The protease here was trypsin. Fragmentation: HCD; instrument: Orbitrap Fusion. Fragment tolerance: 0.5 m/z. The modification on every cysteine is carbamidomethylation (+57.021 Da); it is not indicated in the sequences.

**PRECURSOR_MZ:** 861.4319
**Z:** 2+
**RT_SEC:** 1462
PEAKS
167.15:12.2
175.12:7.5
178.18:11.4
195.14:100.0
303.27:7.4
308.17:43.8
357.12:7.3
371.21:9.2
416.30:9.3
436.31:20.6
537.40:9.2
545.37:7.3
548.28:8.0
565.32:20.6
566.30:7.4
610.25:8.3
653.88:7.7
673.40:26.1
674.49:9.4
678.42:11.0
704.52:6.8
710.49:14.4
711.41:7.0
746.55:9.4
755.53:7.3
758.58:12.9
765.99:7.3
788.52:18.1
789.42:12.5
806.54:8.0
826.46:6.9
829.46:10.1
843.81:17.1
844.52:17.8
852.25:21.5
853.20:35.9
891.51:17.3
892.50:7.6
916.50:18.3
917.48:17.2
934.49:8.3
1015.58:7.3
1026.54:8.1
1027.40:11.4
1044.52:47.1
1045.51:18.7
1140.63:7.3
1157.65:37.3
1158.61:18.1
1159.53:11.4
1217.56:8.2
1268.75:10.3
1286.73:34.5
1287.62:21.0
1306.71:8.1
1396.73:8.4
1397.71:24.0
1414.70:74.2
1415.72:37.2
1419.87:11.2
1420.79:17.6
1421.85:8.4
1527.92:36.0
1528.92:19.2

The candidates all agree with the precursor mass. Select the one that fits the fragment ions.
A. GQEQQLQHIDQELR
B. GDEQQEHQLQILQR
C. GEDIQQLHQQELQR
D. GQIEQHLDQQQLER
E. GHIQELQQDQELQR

Answer E: GHIQELQQDQELQR. Matching b and y ions: 3 for A, 8 for B, 10 for C, 5 for D and 23 for E.

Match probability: 99%
Fragment annotation: 167.15 = a(2); 175.12 = y(1); 195.14 = b(2); 303.27 = y(2); 308.17 = b(3); 416.30 = y(3); 436.31 = b(4); 537.40 = a(5); 545.37 = y(4); 548.28 = b(5)-NH3; 565.32 = b(5); 566.30 = b(5) M+1; 653.88 = b(11)++; 673.40 = y(5); 674.49 = y(5) M+1; 678.42 = b(6); 710.49 = b(12)++; 755.53 = y(12)-H2O++; 788.52 = y(6); 806.54 = b(7); 916.50 = y(7); 934.49 = b(8); 1026.54 = y(8)-H2O; 1044.52 = y(8); 1045.51 = y(8) M+1; 1140.63 = y(9)-NH3; 1157.65 = y(9); 1158.61 = y(9) M+1; 1268.75 = y(10)-H2O; 1286.73 = y(10); 1287.62 = y(10) M+1; 1306.71 = b(11); 1396.73 = y(11)-H2O; 1397.71 = y(11)-NH3; 1414.70 = y(11); 1415.72 = y(11) M+1; 1419.87 = b(12); 1527.92 = y(12); 1528.92 = y(12) M+1